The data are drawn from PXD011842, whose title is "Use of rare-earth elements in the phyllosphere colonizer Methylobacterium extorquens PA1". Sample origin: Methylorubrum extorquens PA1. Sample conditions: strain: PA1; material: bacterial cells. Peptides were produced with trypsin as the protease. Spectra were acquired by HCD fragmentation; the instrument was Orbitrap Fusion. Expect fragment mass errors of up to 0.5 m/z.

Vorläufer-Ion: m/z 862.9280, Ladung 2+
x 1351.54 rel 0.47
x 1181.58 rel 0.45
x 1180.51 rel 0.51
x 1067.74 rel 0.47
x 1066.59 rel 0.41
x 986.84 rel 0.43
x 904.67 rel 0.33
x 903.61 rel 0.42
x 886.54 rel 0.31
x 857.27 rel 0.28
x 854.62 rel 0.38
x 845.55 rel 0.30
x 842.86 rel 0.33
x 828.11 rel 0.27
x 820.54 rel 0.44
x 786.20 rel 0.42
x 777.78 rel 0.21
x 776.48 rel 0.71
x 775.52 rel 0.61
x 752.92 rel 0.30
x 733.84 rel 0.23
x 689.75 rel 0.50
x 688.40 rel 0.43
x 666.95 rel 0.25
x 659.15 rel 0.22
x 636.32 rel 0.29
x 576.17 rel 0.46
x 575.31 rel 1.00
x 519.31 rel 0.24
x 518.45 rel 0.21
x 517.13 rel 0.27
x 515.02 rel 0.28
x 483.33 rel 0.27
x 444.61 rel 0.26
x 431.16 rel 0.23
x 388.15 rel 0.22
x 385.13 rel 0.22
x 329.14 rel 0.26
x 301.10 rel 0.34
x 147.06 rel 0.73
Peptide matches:
  DTGTGLNYQSIGSGGGIK [firm, 99%]
Elemental formula: C72H117N21O28
Error: +2.2 ppm
Share of listed intensity explained: 46%
Bond coverage: 10 of 17
Order taken from the database: D1-L6, G15-I17
Peak identities: [(147.06, "y1"), (431.16, "y5"), (518.45, "y6"), (575.31, "y7"), (688.40, "y8"), (775.52, "y9"), (388.15, "y9^2"), (903.61, "y10"), (1066.59, "y11"), (1180.51, "y12"), (659.15, "b7"), (1351.54, "b14"), (666.95, "y14-H2O^2"), (517.13, "a6"), (576.17, "y7 M+1"), (1181.58, "y12 M+1")]